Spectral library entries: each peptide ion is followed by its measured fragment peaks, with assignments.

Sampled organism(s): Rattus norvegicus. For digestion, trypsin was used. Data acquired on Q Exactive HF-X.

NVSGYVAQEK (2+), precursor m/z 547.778
200.10	31	?
201.09	32	?
201.12	36	?
212.10	35	?
213.09	29	?
213.61	47	?
213.64	77	?
214.12	436	b2
215.12	31	?
221.09	32	int. GY
226.12	30	?
235.15	38	?
240.14	42	?
242.11	113	?
258.11	71	int. QE
258.15	151	y2-18
260.13	38	?
263.14	39	int. YV
266.11	38	?
276.16	140	y2
283.14	40	b3-18
284.12	65	b3-17
290.11	41	?
299.17	69	int. VAQ
301.15	63	b3
308.12	241	?
313.15	45	?
320.16	86	int. GYV
329.15	73	?
360.20	54	?
386.20	150	y3-18
387.19	209	y3-17
389.19	38	y7-17^2
391.20	43	int. GYVA
404.21	158	y3
407.19	157	int. VSGY
440.21	31	?
450.23	82	?
458.23	70	y4-17
460.22	47	?
475.25	492	y4
476.26	98	?
478.23	156	?
495.76	29	?
507.27	95	?
530.26	34	?
574.32	231	y5
584.54	28	?
588.28	32	?
607.29	38	?
636.32	173	?
637.31	47	?
735.34	37	?
737.38	82	y6
765.34	145	?
766.36	51	?
794.40	250	y7
795.42	77	?
818.40	28	?
836.39	141	?
848.39	31	?
864.42	66	y8-17
881.44	999	y8
990.49	96	?
Estimated confidence: 99%

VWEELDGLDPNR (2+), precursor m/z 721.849
201.12	30	?
212.10	17	?
213.14	29	?
215.14	22	?
216.10	17	?
228.10	33	?
231.10	33	?
240.10	19	?
241.08	27	int. EE-18
241.13	20	?
258.11	39	?
258.16	266	a2
259.09	49	int. EE
259.16	31	?
260.20	54	?
261.20	21	?
272.13	19	y2-17
277.12	27	?
286.16	283	b2
288.13	24	?
289.16	17	y2
290.14	58	?
299.10	51	?
316.13	81	int. WE
334.14	25	?
346.12	16	?
352.16	17	?
354.16	23	?
368.20	28	?
369.19	96	y3-17
372.18	23	?
375.22	22	?
376.23	21	?
384.15	18	?
386.21	999	y3
387.22	129	?
398.17	18	?
401.17	19	?
415.20	68	b3
428.14	30	?
445.17	62	int. WEE
501.24	95	y4
503.21	20	?
531.31	24	?
532.32	25	?
544.24	43	b4
614.32	34	y5
671.35	307	y6
704.30	17	?
705.28	29	?
786.37	215	y7
808.42	21	?
809.43	46	?
835.44	17	?
899.46	137	y8
907.49	24	?
908.50	54	?
1007.57	18	?
1010.49	24	y9-18
1011.47	20	y9-17
1028.50	174	y9
1095.61	26	?
1139.53	48	y10-18
1157.54	300	y10
Estimated confidence: 99%

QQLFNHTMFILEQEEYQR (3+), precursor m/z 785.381
201.12	399	?
213.09	144	?
215.14	270	?
233.16	179	?
235.12	453	?
239.11	205	b2-18
240.10	308	b2-17
240.13	210	?
257.12	143	b2
261.16	182	int. LF
270.11	142	?
274.10	276	?
288.12	184	?
303.18	162	y2
348.19	151	?
353.18	147	b3-17
357.14	400	?
362.21	143	?
375.15	241	?
417.21	281	?
417.70	232	?
426.21	344	b7-18^2
445.25	252	?
466.24	392	y3
470.22	440	?
482.73	182	?
488.23	172	?
491.73	254	b8-18^2
551.27	157	?
558.34	196	?
565.27	301	b9-18^2
595.28	519	y4
613.31	225	b5-18
619.34	282	?
667.86	696	?
724.33	525	y5
728.45	322	?
753.90	250	?
799.48	235	?
803.44	191	?
803.93	202	?
834.38	220	y6-18
835.36	295	y6-17
852.39	919	y6
876.97	360	?
877.48	518	?
900.53	264	?
934.02	147	?
963.42	173	y7-18
965.42	163	?
971.56	529	?
981.43	895	y7
984.43	171	?
1094.51	855	y8
1100.61	427	?
1130.51	407	b9-17
1207.59	232	y9
1237.66	150	?
1243.60	169	b10-17
1334.72	999	?
1354.66	217	y10
1405.75	188	?
1485.70	147	y11
1506.81	252	?
Estimated confidence: 99%